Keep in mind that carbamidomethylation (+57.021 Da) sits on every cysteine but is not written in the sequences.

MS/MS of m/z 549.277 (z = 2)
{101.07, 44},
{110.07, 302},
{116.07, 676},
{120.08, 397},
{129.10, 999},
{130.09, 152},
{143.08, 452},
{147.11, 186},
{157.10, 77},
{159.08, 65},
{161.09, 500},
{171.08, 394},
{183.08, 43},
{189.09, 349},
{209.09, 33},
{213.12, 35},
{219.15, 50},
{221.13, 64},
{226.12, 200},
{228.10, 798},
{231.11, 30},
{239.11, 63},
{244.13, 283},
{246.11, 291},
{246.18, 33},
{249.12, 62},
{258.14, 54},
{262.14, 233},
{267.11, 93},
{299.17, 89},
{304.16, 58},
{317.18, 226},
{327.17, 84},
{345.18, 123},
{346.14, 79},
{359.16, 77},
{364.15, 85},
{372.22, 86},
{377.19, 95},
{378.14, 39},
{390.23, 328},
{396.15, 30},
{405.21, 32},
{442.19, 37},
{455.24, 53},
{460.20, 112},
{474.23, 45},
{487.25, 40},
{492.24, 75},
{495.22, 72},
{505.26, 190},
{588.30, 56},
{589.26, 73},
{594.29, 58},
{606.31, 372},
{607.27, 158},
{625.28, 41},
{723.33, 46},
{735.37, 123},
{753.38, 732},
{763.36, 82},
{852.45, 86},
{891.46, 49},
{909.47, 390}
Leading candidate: STGVFTDKDK - secure
Calculated mass: 1096.5401 Da
Cleavages seen: 8 of 9
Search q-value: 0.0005
Neutral mass: 1096.539 Da
Fragment matches: 147.11 is y1 +K | 262.14 is y2 +D | 390.23 is y3 +K | 505.26 is y4 +D | 606.31 is y5 +T | 753.38 is y6 +F | 377.19 is y6^2+ | 852.45 is y7 +V | 909.47 is y8 +G | 455.24 is y8^2+ | 189.09 is b2 +ST | 246.11 is b3 +G | 345.18 is b4 +V | 492.24 is b5 +F | 129.10 is y1-18 | 130.09 is y1-17 | 244.13 is y2-18 | 372.22 is y3-18 | 487.25 is y4-18 | 588.30 is y5-18 | 735.37 is y6-18 | 891.46 is y8-18 | 171.08 is b2-18 | 228.10 is b3-18 | 327.17 is b4-18 | 474.23 is b5-18 | 161.09 is a2 | 317.18 is a4 | 157.10 is internal GV | 159.08 is internal TG | 221.13 is internal FT-28 | 231.11 is internal FT-18 | 249.12 is internal FT | 258.14 is internal TGV | 304.16 is internal GVF | 346.14 is internal FTD-18 | 359.16 is internal DKD | 364.15 is internal FTD | 405.21 is internal TGVF | 460.20 is internal TDKD | 120.08 is F immonium

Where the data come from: Taxonomy: Arabidopsis thaliana. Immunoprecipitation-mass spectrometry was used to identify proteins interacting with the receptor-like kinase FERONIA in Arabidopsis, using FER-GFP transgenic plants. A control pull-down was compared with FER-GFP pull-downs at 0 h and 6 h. Digestion was done with trypsin. Tandem mass spectra were obtained on Q Exactive Plus by means of HCD fragmentation.